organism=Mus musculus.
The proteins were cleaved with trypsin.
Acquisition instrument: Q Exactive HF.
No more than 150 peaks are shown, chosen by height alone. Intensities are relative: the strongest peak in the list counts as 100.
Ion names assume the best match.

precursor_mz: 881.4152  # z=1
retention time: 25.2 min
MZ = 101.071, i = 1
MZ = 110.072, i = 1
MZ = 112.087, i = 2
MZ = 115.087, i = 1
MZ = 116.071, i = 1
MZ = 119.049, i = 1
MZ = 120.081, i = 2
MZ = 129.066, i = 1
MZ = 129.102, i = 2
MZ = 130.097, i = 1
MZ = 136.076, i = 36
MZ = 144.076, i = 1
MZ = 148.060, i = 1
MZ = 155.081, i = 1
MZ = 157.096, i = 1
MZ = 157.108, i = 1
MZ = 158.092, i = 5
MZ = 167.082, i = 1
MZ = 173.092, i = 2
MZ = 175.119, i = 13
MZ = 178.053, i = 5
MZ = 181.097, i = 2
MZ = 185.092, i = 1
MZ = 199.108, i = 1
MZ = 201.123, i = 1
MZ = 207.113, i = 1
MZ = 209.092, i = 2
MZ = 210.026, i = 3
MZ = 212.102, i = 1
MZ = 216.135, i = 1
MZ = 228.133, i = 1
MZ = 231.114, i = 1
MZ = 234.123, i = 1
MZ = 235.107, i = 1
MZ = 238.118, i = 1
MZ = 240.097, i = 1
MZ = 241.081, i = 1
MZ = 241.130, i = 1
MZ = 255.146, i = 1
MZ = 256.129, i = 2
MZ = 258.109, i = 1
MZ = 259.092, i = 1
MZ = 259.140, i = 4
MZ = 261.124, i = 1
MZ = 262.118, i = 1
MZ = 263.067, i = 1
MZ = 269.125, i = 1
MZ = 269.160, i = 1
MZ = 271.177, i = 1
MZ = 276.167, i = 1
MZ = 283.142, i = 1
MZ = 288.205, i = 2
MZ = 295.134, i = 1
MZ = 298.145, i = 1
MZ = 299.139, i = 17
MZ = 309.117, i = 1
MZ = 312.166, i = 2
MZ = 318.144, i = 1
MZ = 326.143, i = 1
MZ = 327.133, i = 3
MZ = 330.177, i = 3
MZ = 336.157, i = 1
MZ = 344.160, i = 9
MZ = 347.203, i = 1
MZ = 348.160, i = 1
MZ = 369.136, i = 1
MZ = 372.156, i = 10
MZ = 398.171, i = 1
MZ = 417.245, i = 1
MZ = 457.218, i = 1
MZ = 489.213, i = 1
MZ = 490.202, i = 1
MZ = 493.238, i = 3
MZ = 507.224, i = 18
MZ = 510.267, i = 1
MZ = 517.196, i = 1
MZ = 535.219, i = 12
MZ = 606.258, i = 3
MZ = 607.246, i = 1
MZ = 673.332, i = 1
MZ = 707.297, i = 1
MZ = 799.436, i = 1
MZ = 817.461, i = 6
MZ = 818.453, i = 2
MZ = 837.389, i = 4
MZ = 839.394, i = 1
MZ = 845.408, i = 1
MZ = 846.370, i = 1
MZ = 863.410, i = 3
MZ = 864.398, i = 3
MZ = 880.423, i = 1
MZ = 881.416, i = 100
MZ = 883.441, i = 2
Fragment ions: imm Q = 101.071; imm R-NH3 = 112.087; imm Y = 136.076; internal-AT-H2O = 155.081; y1-H2O = 157.108; internal-AT = 173.092; y1 = 175.119; a2 = 181.097; internal-YA-CO = 207.113; b2 = 209.092; internal-YA = 235.107; internal-PY = 261.124; y2 = 276.167; internal-YY-CO = 299.139; internal-YAT-H2O = 318.144; internal-YY = 327.133; internal-YAT = 336.157; a3 = 344.160; y3 = 347.203; b3 = 372.156; internal-YYA = 398.171; y4-NH3 = 493.238; a4 = 507.224; y4 = 510.267; b4 = 535.219; b5 = 606.258; y5 = 673.332; b6 = 707.297; precursor-H2O = 863.410; precursor = 881.416
Top candidate: [Gln->pyro-Glu]-QPYYATR
Match confidence: very strong
Chemical formula: C41H56N10O12 | Calculated monoisotopic mass: 880.4079 Da | Precursor error: +0.0 ppm | Intensity explained: 77% | Bonds covered: 5 of 6 | From protein: Tyrosine-protein phosphatase non-receptor type 6 (Ptpn6, P29351) | Protein positions: 211-217 | Taxon: Mus musculus | Neutral mass: 880.408 Da